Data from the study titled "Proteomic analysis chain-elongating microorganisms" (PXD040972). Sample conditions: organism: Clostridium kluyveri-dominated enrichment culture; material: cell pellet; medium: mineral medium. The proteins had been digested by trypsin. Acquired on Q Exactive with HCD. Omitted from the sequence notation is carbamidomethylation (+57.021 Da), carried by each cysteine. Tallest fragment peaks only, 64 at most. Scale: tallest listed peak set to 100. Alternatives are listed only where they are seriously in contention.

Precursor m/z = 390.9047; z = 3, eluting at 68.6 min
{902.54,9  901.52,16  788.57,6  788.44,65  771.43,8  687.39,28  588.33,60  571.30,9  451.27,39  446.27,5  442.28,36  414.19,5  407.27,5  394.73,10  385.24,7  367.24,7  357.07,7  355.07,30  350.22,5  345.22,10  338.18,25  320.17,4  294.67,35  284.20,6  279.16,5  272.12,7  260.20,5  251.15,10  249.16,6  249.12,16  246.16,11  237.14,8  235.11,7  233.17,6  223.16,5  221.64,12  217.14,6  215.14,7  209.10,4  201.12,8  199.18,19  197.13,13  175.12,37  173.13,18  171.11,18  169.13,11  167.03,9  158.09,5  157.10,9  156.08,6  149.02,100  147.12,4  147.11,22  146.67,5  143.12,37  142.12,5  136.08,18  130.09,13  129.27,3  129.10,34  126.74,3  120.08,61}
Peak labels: {"y1+": 175.12, "y2+": 338.18, "y3+": 451.27, "y4+": 588.33, "y4++": 294.67, "y5+": 687.39, "y6+": 788.44, "y6++": 394.73, "y7+": 901.52, "b2+": 157.10, "y1-NH3+": 158.09, "y2-H2O+": 320.17, "y4-NH3+": 571.30, "a2+": 129.10, "int. GLL": 284.20, "int. VHL": 350.22, "int. GLLT": 385.24, "immonium Y": 136.08}
Best hit: VGLLTVHLYR [near certain]
Calculated monoisotopic mass: 1169.6921 Da | Precursor error: +0.2 ppm | Matched intensity: 41% | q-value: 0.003 | Precursor neutral mass: 1169.692 Da